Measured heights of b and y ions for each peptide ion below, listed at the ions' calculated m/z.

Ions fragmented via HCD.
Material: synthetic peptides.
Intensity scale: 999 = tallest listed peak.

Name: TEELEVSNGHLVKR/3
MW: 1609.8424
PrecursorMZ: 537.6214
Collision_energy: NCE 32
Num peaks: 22
175.119 280 y1
231.098 999 b2
303.214 130 y2
326.716 20 y5^2
355.227 50 y6^2
360.140 360 b3
402.282 180 y3
412.248 110 y7^2
455.764 509 y8^2
473.224 30 b4
505.299 689 y9^2
515.366 180 y4
569.820 699 y10^2
626.362 749 y11^2
652.425 100 y5
690.883 929 y12^2
709.447 230 y6
755.405 150 y13^2
823.490 170 y7
910.522 669 y8
1009.590 220 y9
1138.633 110 y10

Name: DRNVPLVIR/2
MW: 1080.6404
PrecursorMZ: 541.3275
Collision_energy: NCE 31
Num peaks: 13
175.119 190 y1
272.135 40 b2
288.203 20 y2
291.653 20 b5^2
386.178 20 b3
397.730 20 b7^2
483.814 999 y8^2
485.247 30 b4
597.408 170 y5
695.383 50 b6
794.452 80 b7
810.520 60 y7
907.536 60 b8

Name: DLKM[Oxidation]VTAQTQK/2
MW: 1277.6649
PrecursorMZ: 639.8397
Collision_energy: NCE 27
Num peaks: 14
147.113 111 y1
275.171 55 y2
357.213 166 b3
376.219 166 y3
504.249 111 b4
525.784 999 y9^2
575.315 222 y5
582.326 777 y10^2
603.317 166 b5
676.362 444 y6
704.365 55 b6
775.431 444 y7
903.460 55 b8
922.466 611 y8

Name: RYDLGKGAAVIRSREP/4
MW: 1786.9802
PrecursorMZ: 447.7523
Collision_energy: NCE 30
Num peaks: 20
116.071 20 y1
320.172 20 b2
395.235 90 y11^3
395.714 20 b7^2
414.242 100 y12^3
428.754 10 y7^2
431.233 10 b8^2
435.199 609 b3
451.937 569 y13^3
464.272 70 y8^2
466.751 10 b9^2
488.246 20 y4
499.791 90 y9^2
516.285 10 b10^2
528.301 999 y10^2
544.634 10 y15^3
548.283 80 b4
592.349 100 y11^2
605.304 220 b5
620.860 210 y12^2

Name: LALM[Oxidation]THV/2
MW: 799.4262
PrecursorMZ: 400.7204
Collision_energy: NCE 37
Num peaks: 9
118.086 80 y1
185.128 380 b2
255.145 999 y2
298.213 20 b3
308.660 60 y5^2
356.193 539 y3
503.228 240 y4
616.312 190 y5
687.349 170 y6

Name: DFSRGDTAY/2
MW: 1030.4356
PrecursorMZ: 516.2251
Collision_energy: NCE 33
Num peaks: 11
182.081 999 y1
253.118 110 y2
263.103 40 b2
390.170 20 b7^2
506.236 50 b4
563.257 50 b5
678.284 390 b6
682.315 20 y6
769.348 250 y7
779.332 559 b7
850.369 669 b8

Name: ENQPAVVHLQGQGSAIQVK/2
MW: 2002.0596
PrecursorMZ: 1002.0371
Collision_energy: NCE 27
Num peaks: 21
147.113 60 y1
246.181 270 y2
372.151 320 b3
374.240 330 y3
487.324 150 y4
540.241 160 b5
639.310 420 b6
702.414 140 y7
816.465 999 y16^2
875.437 170 b8
879.450 160 b17^2
880.494 200 y17^2
887.495 290 y9
928.984 240 b18^2
988.521 180 b9
1015.553 220 y10
1265.696 829 y12
1364.765 559 y13
1463.833 130 y14
1631.923 190 y16
1757.893 150 b17

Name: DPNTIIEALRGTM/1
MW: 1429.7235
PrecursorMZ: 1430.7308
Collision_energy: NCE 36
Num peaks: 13
428.178 50 b4
464.229 20 y4
541.262 30 b5
577.313 10 y5
648.350 110 y6
654.346 30 b6
777.392 10 y7
783.388 20 b7
854.425 30 b8
967.509 10 b9
1123.611 30 b10
1218.651 20 y11
1315.704 999 y12

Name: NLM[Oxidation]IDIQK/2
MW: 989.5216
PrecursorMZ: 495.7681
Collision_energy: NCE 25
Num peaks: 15
147.113 110 y1
228.134 300 b2
275.171 80 y2
375.170 180 b3
382.205 60 y6^2
388.255 80 y3
438.747 300 y7^2
488.254 30 b4
503.282 210 y4
603.281 40 b5
616.366 509 y5
716.365 30 b6
763.402 999 y6
844.423 10 b7
876.486 30 y7

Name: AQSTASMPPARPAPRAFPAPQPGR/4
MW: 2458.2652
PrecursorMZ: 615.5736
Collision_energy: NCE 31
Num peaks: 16
175.119 30 y1
200.103 170 b2
287.135 30 b3
554.305 10 y5
595.001 110 y17^3
598.298 10 b12^2
638.681 50 y18^3
667.692 210 y19^3
668.348 140 b20^3
681.375 10 y13^2
691.371 220 y20^3
722.394 20 y7
725.053 240 y21^3
743.385 10 b22^3
754.064 999 y22^3
891.997 10 y17^2

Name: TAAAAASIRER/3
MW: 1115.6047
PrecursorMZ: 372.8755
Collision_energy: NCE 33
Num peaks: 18
173.092 320 b2
175.119 260 y1
244.129 30 b3
287.177 20 y4^2
304.162 50 y2
330.693 30 y5^2
366.212 80 y6^2
401.730 320 y7^2
437.249 500 y8^2
460.263 20 y3
472.767 999 y9^2
508.286 280 y10^2
573.347 20 y4
660.379 70 y5
731.416 80 y6
802.453 80 y7
813.458 30 b9
873.490 30 y8